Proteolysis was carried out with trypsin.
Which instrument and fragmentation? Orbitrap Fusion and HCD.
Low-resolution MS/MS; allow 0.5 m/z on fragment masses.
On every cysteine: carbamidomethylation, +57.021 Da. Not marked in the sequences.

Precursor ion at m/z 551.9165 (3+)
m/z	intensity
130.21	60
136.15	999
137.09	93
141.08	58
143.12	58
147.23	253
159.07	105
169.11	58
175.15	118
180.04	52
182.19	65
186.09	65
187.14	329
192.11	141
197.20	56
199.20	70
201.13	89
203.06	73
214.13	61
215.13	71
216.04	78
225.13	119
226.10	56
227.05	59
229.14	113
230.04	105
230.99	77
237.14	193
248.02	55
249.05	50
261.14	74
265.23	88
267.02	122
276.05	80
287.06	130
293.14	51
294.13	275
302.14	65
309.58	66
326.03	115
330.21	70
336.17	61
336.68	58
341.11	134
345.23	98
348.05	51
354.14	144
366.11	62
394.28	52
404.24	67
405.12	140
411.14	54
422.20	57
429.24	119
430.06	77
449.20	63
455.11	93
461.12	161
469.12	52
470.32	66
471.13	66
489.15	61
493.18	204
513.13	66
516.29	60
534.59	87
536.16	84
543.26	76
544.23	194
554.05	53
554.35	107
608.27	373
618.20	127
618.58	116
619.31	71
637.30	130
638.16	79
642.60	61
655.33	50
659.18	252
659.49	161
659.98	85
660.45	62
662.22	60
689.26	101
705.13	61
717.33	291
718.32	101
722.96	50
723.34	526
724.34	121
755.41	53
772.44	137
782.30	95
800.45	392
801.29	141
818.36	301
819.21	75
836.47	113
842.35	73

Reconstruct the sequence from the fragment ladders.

With a charge of 3+, the precursor at m/z 551.9165 amounts to 1652.728 Da as a neutral molecule.

Starting from water plus a proton (19.018), the y series reads from the C-terminus:
y1 147.23: +128.21 = K/Q
y2 294.13: +146.90 = tentatively F, or M(+15.99)
y3 422.20: +128.07 = K/Q
y4 493.18: +70.98 = A
y5 608.27: +115.09 = D
y6 723.34: +115.07 = D
y7 836.47: +113.13 = L/I
Difference between MH+ and the last y ion: 817.26 = a stretch of undetermined residues

In the b series, reading runs from the N-terminus and begins at a proton (1.007):
b2 265.23: +264.22 = possibly T + Y
b4 489.15: +223.92 = possibly H + S
b5 618.20: +129.05 = E
b6 717.33: +99.13 = V
b7 818.36: +101.03 = T

What the steps support is {264.22}{223.92}EVTLDDA(K/Q){146.90}(K/Q); they leave the rest open. Any L could be I.

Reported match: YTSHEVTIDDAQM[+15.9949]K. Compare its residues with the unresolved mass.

264.22: YT, 264.111 by calculation
223.92: SH, 224.091 by calculation
146.90: M[+15.9949], 147.035 by calculation
The whole peptide comes to 1652.735 Da, against 1652.728 measured.

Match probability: 99%
Assigned peaks:
136.15 → immonium Y
147.23 → y1
237.14 → a2
265.23 → b2
294.13 → y2
404.24 → y3-H2O
422.20 → y3
489.15 → b4
493.18 → y4
608.27 → y5
618.20 → b5
717.33 → b6
718.32 → b6 13C
723.34 → y6
724.34 → y6 13C
818.36 → b7
819.21 → b7 13C
836.47 → y7